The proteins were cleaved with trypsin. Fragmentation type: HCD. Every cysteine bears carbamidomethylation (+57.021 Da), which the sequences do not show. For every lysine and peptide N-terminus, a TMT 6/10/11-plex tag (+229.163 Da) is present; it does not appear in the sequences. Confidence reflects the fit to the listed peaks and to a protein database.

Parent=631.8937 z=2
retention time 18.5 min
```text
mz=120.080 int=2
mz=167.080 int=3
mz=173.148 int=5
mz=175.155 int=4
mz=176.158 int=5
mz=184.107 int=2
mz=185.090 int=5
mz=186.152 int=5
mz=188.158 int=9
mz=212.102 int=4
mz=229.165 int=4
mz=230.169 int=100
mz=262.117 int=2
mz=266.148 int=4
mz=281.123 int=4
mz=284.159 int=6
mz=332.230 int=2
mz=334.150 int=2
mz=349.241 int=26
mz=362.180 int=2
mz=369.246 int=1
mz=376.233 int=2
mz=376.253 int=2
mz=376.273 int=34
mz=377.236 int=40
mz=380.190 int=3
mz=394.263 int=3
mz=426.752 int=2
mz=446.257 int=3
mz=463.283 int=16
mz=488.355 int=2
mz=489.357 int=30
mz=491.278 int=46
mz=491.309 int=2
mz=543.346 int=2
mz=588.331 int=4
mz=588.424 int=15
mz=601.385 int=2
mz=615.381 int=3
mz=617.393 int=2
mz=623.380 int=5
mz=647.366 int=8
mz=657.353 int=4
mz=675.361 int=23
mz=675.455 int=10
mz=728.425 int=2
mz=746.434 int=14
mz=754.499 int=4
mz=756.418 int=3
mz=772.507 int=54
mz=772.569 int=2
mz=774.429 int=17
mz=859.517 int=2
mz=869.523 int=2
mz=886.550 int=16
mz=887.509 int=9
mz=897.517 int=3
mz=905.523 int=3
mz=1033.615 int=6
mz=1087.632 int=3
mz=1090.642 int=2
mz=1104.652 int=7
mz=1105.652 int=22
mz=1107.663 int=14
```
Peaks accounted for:
  376.273 y1
  489.357 y2
  588.424 y3
  675.455 y4
  772.507 y5
  886.550 y6
  377.236 b1
  491.278 b2
  588.331 b3
  675.361 b4
  774.429 b5
  887.509 b6
  754.499 y5-H2O
  869.523 y6-NH3
  657.353 b4-H2O
  756.418 b5-H2O
  349.241 a1
  463.283 a2
  647.366 a4
  746.434 a5
  859.517 a6
  623.380 prec-NH3++
  167.080 PS-H2O internal
  184.107 NP-CO internal
  185.090 PS internal
  212.102 NP internal
  266.148 PSV-H2O internal
  284.159 PSV internal
  120.080 immonium F
  230.169 tag ion
Candidate: FNPSVLK, secure, 99%
Calculated monoisotopic mass: 1261.7800 Da | Mass error: -5.7 ppm | Share of listed intensity explained: 79% | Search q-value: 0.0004